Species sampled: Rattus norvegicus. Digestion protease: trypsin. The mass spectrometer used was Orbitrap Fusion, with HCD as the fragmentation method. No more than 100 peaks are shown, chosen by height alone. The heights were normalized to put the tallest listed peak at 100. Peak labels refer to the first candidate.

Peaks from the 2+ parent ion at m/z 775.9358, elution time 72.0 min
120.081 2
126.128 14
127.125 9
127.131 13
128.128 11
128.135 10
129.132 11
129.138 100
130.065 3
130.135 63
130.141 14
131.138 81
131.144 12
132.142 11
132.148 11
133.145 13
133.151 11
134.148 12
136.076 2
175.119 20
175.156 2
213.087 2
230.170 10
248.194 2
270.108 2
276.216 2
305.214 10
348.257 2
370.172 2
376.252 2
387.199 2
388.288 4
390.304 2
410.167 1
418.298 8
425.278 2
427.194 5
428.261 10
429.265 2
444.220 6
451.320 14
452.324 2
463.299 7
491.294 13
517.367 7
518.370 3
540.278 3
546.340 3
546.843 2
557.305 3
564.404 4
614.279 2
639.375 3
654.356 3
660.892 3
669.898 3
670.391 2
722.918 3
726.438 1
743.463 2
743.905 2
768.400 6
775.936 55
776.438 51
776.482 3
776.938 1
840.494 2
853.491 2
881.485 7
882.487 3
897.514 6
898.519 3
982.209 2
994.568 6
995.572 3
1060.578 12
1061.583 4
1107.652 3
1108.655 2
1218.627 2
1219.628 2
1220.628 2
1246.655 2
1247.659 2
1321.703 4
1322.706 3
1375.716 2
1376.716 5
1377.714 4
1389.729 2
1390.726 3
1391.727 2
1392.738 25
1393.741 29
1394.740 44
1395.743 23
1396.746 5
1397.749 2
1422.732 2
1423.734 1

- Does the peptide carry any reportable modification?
  Yes, report a TMTpro tag on the N-terminus.

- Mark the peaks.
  [(175.119, "y1 +R"), (387.199, "y3 +PD"), (444.220, "y4 +G"), (557.305, "y5 +L"), (840.494, "y8 +GIL"), (897.514, "y9 +G"), (1060.578, "y10 +Y"), (491.294, "b1 +[TMTpro]-W"), (654.356, "b2 +Y"), (768.400, "b4 +GG"), (881.485, "b5 +I"), (994.568, "b6 +L"), (1107.652, "b7 +L"), (370.172, "y3-NH3"), (427.194, "y4-NH3"), (540.278, "y5-NH3"), (463.299, "a1"), (853.491, "a5"), (775.936, "parent 2+"), (270.108, "GPD internal"), (136.076, "imm(Y)"), (305.214, "cleaved tag"), (126.128, "reporter"), (127.125, "reporter"), (127.131, "reporter"), (128.128, "reporter"), (128.135, "reporter"), (129.132, "reporter"), (129.138, "reporter"), (130.135, "reporter"), (130.141, "reporter"), (131.138, "reporter"), (131.144, "reporter"), (132.142, "reporter"), (132.148, "reporter"), (133.145, "reporter"), (133.151, "reporter"), (134.148, "reporter"), (776.438, "parent 2+ isotope"), (776.938, "parent 2+ 2nd isotope"), (882.487, "b5 isotope"), (898.519, "y9 isotope"), (995.572, "b6 isotope"), (1061.583, "y10 isotope"), (1108.655, "b7 isotope")]

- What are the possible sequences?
  [TMTpro]-WYGGILLGPDR (confident, 99%)

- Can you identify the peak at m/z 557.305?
  At m/z 557.305 the ion is y5, which denotes the last 5 residues (LGPDR), charge 1+.